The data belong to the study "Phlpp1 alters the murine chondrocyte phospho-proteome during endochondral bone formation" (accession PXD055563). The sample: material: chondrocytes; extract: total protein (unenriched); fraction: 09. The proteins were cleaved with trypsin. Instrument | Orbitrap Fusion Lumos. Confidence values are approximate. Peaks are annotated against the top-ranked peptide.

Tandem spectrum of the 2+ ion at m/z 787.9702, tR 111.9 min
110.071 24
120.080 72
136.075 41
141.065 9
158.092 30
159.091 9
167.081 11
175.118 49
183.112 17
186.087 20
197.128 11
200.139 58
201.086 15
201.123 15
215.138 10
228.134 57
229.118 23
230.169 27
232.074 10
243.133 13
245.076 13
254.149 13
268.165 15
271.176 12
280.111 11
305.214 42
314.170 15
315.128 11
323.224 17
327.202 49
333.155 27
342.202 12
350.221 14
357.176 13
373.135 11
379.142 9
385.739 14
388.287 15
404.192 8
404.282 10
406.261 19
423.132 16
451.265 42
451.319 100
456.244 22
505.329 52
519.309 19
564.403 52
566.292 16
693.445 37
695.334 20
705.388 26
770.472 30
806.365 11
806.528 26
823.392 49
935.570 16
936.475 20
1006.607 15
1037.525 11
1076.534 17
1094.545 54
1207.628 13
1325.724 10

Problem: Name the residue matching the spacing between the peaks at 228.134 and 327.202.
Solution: Observed 99.068, residue mass 99.068, matched to valine (V).

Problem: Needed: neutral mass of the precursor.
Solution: In daltons, 1573.926, from (m/z − 1.00728) × 2.

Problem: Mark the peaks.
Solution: {"a2": 200.139, "b2": 228.134, "cleaved tag": 305.214, "int. ELA": 314.170, "b3": 327.202, "int. LVE": 342.202, "y1": 451.319, "b4": 456.244, "y2": 564.403, "y3": 693.445, "y4": 806.528, "y5": 935.570, "y6": 1006.607}

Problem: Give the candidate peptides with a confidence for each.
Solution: NLVELAELELK(tmtpro) - 99%

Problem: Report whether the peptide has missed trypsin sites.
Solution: Missed sites: 0.

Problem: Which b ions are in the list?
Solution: b2, b3 and b4.